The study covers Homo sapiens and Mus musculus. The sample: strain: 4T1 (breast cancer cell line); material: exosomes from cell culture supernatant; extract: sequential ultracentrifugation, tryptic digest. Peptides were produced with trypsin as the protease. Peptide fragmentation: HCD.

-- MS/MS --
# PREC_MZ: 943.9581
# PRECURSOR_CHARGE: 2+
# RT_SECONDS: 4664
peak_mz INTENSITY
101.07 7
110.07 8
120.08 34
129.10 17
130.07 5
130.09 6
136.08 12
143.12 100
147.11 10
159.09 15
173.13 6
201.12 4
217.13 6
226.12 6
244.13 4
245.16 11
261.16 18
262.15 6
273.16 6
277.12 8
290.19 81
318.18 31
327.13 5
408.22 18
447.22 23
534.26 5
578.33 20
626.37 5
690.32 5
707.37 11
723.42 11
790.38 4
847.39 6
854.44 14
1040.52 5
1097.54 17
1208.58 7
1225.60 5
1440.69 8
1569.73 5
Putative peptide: [Carbamidomethyl]-LFESQQGWFEGLFNK
Posterior probability: 0.70
Neutral mass: 1885.902 Da
Fragment assignments: 143.12 (a1), 290.19 (a2), 120.08 (F immonium), 318.18 (b2), 447.22 (b3), 578.33 (y5), 408.22 (y3), 261.16 (y2), 129.10 (y1-H2O), 1097.54 (y9), 159.09 (W immonium), 854.44 (y7), 707.37 (y6), 147.11 (y1), 277.12 (int(FE)), 1440.69 (y12), 101.07 (Q immonium), 1208.58 (y10-NH3), 130.09 (y1-NH3), 847.39 (b7), 1225.60 (y10), 1569.73 (y13), 534.26 (b4), 1040.52 (y8), 790.38 (b6), 244.13 (y2-NH3)